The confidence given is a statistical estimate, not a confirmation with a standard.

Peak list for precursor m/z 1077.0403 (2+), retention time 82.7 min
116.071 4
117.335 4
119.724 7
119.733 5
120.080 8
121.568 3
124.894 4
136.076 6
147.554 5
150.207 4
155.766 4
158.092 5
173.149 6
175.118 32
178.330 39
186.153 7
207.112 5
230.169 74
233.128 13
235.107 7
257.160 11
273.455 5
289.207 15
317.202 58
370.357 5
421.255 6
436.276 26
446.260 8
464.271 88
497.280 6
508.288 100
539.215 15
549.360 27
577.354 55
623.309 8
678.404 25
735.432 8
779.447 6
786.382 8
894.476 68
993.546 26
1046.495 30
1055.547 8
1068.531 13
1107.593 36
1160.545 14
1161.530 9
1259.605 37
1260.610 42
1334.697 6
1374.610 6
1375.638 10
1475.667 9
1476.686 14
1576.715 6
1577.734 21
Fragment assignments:
y1: 175.118
y3: 421.255
y4: 508.288
y5: 623.309
y6: 786.382
y8: 1046.495
y9: 1160.545
y10: 1259.605
y12: 1475.667
y13: 1576.715
b1: 317.202
b2: 464.271
b3: 577.354
b4: 678.404
b5: 779.447
b6: 894.476
b7: 993.546
b8: 1107.593
y1-NH3: 158.092
y2-NH3: 257.160
b2-H2O: 446.260
a1: 289.207
a2: 436.276
a3: 549.360
prec-NH3 2+: 1068.531
internal SF-CO: 207.112
internal SF: 235.107
internal PYYD: 539.215
imm. F: 120.080
imm. Y: 136.076
tag ion: 230.169
y10 isotope: 1260.610
Likeliest peptide: [TMT6plex]-SFITTDVNPYYDSFVR
Posterior probability: 99%
Modified residues: a TMT 6/10/11-plex tag on the N-terminus | Calculated monoisotopic mass: 2152.0680 Da | Mass error: -0.9 ppm | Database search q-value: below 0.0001 | Protein match: Leucine--tRNA ligase, cytoplasmic (LARS1, Q9P2J5) | Taxon: Homo sapiens | Residues whose order the peaks leave open: P9-Y10, F14-V15

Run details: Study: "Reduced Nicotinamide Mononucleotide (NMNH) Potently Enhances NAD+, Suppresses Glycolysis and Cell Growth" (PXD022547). Sample origin: Homo sapiens. Sample conditions: material: cultured cells. Cleavage enzyme: trypsin. Fragmentation: HCD; instrument: Orbitrap Fusion Lumos.